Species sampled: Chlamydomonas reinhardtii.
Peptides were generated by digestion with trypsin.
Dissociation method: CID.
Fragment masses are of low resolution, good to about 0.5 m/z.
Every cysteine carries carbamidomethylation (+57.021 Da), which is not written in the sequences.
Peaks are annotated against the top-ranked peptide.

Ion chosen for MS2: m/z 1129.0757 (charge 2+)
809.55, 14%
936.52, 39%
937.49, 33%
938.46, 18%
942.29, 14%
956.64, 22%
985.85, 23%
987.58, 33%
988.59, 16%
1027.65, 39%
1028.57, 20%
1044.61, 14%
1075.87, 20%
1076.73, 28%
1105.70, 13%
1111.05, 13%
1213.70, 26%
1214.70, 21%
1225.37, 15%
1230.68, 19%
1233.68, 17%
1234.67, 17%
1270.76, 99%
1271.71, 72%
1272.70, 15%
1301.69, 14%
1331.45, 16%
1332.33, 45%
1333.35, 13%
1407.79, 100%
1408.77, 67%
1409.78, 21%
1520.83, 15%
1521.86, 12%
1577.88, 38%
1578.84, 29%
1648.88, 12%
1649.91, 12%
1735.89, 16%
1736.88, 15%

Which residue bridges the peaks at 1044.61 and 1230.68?
The spacing comes out at 186.07. That corresponds to tryptophan (W), residue mass 186.08.

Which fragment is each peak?
809.55 [y7] | 956.64 [y8 +F] | 1027.65 [y9 +A] | 1213.70 [y10 +W] | 1270.76 [y11 +G] | 1407.79 [y12 +H] | 1520.83 [y13 +L] | 1577.88 [y14 +G] | 1648.88 [y15 +A] | 1735.89 [y16 +S] | 942.29 [y17²⁺ +F] | 985.85 [y18²⁺ +S] | 987.58 [b10] | 1044.61 [b11 +G] | 1230.68 [b12 +W] | 1301.69 [b13 +A] | 988.59 [b10 13C] | 1028.57 [y9 13C] | 1214.70 [y10 13C] | 1271.71 [y11 13C] | 1408.77 [y12 13C] | 1521.86 [y13 13C] | 1578.84 [y14 13C] | 1649.91 [y15 13C] | 1736.88 [y16 13C]

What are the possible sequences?
STVSFSAGLHGWAFTLTTFAR [99%]